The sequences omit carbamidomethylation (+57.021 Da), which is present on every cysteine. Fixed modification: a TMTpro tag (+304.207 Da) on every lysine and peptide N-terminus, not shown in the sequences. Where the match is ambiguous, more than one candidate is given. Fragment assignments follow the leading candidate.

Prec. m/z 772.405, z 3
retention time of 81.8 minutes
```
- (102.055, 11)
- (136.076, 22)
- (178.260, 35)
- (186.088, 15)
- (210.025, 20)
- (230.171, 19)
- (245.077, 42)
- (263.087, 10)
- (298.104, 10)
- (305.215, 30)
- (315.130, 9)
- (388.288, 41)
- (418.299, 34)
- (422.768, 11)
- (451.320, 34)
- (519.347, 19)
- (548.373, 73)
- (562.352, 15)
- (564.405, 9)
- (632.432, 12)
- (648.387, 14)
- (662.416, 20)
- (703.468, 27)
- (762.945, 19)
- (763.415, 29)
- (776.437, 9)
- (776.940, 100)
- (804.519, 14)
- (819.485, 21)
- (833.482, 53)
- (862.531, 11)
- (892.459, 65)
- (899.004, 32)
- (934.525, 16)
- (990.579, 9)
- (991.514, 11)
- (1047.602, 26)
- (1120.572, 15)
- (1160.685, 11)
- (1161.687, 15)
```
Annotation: 263.087 [y2] | 418.299 [b1] | 519.347 [b2] | 648.387 [b3] | 763.415 [b4] | 892.459 [b5] | 1120.572 [b7] | 776.940 [b8^2] | 833.482 [b9^2] | 899.004 [b10^2] | 934.525 [b11^2] | 245.077 [y2-18] | 186.088 [int(GQ)] | 315.130 [int(GQE)] | 562.352 [int(EK)] | 102.055 [Imm-E] | 305.215 [tag ion]
Peptide call: LTEDEVEKLMAGQED
Confidence: 99%
Chemical formula: C86[13C]14H165N19[15N]4O36S | Share of listed intensity explained: 52% | Bond coverage: 11 of 14 | From protein: Myosin light chain 3 (Myl3, P09542) | Organism: Mus musculus | Observed mass: 2314.193 Da | Residues whose order the peaks leave open: V6-E7, G12-Q13, E14-D15

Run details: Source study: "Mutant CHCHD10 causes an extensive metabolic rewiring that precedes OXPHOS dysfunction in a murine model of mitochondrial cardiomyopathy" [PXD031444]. Taxonomy: Mus musculus. Recorded for this sample: material: heart. The digesting enzyme was trypsin. For these measurements the instrument was Orbitrap Fusion Lumos and fragmentation was done by HCD.